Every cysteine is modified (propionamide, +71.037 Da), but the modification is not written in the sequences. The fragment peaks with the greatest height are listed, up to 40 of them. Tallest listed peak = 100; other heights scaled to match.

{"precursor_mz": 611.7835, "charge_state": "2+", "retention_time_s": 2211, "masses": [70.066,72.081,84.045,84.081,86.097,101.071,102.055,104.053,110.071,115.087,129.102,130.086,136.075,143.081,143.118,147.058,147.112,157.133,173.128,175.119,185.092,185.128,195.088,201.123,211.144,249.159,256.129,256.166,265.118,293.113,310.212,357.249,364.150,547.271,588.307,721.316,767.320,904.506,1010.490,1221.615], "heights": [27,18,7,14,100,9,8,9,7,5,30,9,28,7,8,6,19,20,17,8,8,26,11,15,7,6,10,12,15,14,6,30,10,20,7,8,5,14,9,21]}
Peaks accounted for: 70.066 (imm(P)) | 72.081 (imm(V)) | 84.081 (imm(K-NH3)) | 86.097 (imm(L/I)) | 129.102 (y(1)-H2O) | 130.086 (y(1)-NH3) | 147.112 (y(1)) | 173.128 (a(2)) | 201.123 (b(2)) | 547.271 (y(5)) | 721.316 (y(6))
Candidates:
- LSSDVCPTSDK (confidence 90%)
Elemental formula: C49H83N13O21S; Calculated mass: 1221.5547 Da; Precursor mass error: -1.9 ppm; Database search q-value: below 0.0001; Organism: Homo sapiens; Neutral mass: 1221.552 Da; Order not shown by the fragments: L1-S2, S3-V5, P7-D10

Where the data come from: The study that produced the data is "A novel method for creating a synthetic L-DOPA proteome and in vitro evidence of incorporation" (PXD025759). The sample was prepared from Homo sapiens. Recorded for this sample: strain: SH-SY5Y; material: cell lysate tryptic digest (pooled, untreated cells); treatment: none (unconverted control digest); dose: none. The proteins underwent trypsin digestion. For these measurements the instrument was Q Exactive.